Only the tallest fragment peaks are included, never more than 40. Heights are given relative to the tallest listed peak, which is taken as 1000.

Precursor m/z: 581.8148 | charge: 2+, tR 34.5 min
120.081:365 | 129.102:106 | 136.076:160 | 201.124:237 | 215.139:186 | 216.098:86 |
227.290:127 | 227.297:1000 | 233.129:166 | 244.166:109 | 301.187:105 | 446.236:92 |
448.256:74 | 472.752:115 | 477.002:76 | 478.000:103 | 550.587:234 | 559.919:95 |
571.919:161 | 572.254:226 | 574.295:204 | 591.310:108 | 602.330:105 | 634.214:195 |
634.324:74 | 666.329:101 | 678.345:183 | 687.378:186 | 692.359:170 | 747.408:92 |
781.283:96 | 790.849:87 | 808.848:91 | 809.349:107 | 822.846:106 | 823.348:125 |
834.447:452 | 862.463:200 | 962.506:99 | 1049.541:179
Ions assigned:
* 120.081 = immonium F
* 201.124 = b2
* 301.187 = a3
* 446.236 = y4
* 472.752 = y8-H2O^2
* 574.295 = y5
* 687.378 = y6
* 834.447 = y7
* 962.506 = y8
* 1049.541 = y9
Call: ISQFLQAAER - near certain
PTMs: none
Molecular formula: C51H83N15O16
Monoisotopic mass: 1161.6142 Da
Matched intensity: 30%
Cleavages seen: 6 of 9
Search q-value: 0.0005
From protein: Transgelin-2 (TAGLN2, P37802)
Location: 93-102
Taxon: Homo sapiens
Measured neutral mass: 1161.615 Da
Residues the ladder does not order: A7-R10

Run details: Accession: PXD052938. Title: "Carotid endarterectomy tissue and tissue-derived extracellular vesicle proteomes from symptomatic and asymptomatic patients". The specimen is from Homo sapiens. Proteins were cut into peptides with trypsin. Note that the data were acquired on Orbitrap Exploris 480 with HCD fragmentation.